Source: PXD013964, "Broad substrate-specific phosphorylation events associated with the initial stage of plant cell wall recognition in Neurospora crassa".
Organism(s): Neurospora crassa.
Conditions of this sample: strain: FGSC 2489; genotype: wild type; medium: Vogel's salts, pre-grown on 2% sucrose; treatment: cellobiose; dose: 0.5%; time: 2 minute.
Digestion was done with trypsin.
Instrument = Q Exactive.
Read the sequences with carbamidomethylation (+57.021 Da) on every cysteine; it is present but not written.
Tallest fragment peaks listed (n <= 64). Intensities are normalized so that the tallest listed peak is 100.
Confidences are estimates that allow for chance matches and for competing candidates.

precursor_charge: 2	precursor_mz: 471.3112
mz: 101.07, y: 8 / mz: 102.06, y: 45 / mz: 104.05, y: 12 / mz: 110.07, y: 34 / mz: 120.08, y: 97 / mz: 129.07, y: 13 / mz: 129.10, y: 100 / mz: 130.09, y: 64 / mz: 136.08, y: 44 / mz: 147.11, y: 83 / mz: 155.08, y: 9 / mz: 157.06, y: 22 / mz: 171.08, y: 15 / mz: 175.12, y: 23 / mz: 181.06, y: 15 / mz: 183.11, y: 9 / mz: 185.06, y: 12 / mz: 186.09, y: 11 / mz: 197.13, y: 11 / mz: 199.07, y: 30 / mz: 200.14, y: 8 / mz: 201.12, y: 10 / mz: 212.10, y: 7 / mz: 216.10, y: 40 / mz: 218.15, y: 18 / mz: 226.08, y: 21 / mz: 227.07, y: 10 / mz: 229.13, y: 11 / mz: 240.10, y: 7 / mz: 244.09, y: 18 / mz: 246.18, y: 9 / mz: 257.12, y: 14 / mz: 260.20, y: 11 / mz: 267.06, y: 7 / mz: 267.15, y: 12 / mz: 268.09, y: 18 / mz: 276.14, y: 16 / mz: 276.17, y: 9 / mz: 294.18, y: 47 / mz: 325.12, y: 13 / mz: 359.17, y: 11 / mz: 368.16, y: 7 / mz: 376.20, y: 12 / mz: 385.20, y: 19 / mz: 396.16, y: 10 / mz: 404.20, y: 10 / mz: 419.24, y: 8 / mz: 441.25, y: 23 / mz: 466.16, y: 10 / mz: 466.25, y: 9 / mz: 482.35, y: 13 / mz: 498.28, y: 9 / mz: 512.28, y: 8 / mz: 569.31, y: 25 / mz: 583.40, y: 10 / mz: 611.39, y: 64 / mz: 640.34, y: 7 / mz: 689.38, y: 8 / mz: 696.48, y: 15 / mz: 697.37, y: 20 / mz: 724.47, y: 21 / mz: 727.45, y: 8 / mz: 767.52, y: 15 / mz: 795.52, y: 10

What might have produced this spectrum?
  RLLVELAK (secure)

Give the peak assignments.
102.06 [immonium E], 129.10 [y1-H2O+], 130.09 [y1-NH3+], 147.11 [y1+], 200.14 [y2-H2O+], 201.12 [y2-NH3+], 218.15 [y2+], 482.35 [b4+], 583.40 [a5+], 611.39 [b5+], 696.48 [a6+], 724.47 [b6+], 767.52 [a7+], 795.52 [b7+]

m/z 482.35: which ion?
The signal at m/z 482.35 is annotated b4+: the first 4 residues (RLLV), charge 1+.